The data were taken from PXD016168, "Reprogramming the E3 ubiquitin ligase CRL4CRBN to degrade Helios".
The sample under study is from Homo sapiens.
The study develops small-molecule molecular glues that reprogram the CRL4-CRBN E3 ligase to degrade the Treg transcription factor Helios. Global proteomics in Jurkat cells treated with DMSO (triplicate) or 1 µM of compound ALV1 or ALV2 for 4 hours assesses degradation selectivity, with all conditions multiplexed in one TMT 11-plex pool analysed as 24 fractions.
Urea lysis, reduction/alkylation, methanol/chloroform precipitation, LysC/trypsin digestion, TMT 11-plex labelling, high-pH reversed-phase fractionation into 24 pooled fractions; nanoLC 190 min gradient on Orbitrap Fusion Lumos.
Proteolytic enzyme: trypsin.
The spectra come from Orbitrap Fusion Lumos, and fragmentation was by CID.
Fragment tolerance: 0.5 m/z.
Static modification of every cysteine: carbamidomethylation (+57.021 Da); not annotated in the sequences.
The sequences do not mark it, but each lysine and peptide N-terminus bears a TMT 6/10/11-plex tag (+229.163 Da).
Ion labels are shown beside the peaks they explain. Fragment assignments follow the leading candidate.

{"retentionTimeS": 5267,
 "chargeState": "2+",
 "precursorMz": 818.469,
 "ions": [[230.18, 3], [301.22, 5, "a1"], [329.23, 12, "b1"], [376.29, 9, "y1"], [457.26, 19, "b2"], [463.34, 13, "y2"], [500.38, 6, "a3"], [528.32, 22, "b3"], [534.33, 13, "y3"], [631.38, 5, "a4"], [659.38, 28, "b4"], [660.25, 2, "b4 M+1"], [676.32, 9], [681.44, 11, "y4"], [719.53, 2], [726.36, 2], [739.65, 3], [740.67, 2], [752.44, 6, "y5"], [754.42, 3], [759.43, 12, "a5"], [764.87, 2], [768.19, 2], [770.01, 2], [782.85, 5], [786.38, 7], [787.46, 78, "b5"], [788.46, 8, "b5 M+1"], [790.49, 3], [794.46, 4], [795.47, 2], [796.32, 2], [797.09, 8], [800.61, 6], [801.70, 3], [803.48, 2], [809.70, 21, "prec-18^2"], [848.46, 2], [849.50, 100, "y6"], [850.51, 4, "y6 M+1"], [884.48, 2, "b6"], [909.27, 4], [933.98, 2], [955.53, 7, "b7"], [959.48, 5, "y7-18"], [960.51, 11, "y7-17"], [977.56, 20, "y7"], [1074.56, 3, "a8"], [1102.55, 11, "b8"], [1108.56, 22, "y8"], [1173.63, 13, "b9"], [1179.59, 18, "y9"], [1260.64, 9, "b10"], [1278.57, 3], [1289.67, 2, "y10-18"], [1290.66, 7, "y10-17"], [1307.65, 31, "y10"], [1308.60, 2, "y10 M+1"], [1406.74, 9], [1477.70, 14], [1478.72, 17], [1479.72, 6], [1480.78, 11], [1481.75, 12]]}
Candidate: VQAMQPAFASK
Assignment confidence: secure
Molecular formula: C68[13C]8H124N16[15N]2O19S
Share of listed intensity explained: 78%
Bond coverage: 10 of 10
Residues the ladder does not order: none